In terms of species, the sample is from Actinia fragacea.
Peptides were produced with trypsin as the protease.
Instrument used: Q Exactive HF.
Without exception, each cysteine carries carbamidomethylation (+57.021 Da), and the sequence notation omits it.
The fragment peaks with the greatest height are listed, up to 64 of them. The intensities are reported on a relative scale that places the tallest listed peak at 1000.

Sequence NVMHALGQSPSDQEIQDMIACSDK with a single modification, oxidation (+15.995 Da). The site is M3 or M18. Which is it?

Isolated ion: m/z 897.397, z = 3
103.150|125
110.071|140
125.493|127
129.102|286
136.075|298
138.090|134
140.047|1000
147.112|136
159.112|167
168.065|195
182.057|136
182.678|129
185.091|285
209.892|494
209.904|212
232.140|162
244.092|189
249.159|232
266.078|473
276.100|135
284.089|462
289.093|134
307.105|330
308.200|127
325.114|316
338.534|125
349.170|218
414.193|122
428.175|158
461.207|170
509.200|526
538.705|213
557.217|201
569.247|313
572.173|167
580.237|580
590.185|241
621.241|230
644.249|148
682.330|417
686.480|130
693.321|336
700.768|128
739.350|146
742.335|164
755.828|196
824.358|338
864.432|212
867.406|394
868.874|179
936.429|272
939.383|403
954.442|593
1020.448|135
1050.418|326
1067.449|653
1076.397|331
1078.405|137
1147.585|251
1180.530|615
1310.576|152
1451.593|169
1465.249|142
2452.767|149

M3 bears the modification, and the peptide is NVM[Oxidation]HALGQSPSDQEIQDMIACSDK. The ion evidence from b9 at 954.442, y9 at 1067.449 and y10 at 1180.530 matches a modified M3 and not a modification on M18.

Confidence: confident, 99%
Ion assignments:
1067.449: y9
1180.530: y10
954.442: b9
580.237: y5
509.200: y4
682.330: b6
939.383: y8
867.406: b8
824.358: y7
693.321: y6
1050.418: y9-NH3
569.247: b5
129.102: y1-H2O
185.091: int SP
936.429: b9-H2O
349.170: y3
557.217: int PSDQE
755.828: b14 2+
244.092: int DQ
868.874: y15 2+
428.175: int PSDQ
739.350: b7
110.071: imm H
147.112: y1